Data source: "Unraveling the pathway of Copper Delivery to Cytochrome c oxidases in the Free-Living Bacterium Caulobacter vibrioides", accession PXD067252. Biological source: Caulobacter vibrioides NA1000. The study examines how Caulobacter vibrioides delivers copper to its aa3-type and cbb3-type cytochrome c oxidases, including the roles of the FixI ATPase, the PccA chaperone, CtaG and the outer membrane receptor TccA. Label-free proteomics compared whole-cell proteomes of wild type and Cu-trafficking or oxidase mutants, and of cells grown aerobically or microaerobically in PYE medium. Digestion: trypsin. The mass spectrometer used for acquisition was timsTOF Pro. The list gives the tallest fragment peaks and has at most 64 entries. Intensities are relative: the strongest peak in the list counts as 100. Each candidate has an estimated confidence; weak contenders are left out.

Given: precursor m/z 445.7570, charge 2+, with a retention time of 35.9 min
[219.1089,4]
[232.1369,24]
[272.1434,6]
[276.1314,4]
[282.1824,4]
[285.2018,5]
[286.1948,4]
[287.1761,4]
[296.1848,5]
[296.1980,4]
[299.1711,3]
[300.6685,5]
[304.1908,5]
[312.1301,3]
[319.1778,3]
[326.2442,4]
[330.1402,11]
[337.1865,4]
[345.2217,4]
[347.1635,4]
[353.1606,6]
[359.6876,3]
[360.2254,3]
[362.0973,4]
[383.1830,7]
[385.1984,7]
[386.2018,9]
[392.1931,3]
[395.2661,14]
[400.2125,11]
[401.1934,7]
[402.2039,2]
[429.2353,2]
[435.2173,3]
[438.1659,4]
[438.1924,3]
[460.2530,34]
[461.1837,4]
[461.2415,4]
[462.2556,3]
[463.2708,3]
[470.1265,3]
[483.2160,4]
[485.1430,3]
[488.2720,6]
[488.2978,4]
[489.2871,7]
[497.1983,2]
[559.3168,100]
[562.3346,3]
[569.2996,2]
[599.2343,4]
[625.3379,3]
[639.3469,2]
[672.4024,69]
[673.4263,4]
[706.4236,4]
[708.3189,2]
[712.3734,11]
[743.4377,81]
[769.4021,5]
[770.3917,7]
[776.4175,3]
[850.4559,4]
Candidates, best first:
1) FAIVLDGR, 99%
Monoisotopic mass: 889.5022 Da
Share of listed intensity explained: 57%
Backbone bonds with an ion: 6 of 7
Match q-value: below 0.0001
Organism: Caulobacter vibrioides
Stretches of unproven order: G7-R8
Peak labels: 219.1089: b2; 232.1369: y2; 326.2442: int. IVL; 330.1402: y3-NH3; 347.1635: y3; 460.2530: y4; 559.3168: y5; 672.4024: y6; 743.4377: y7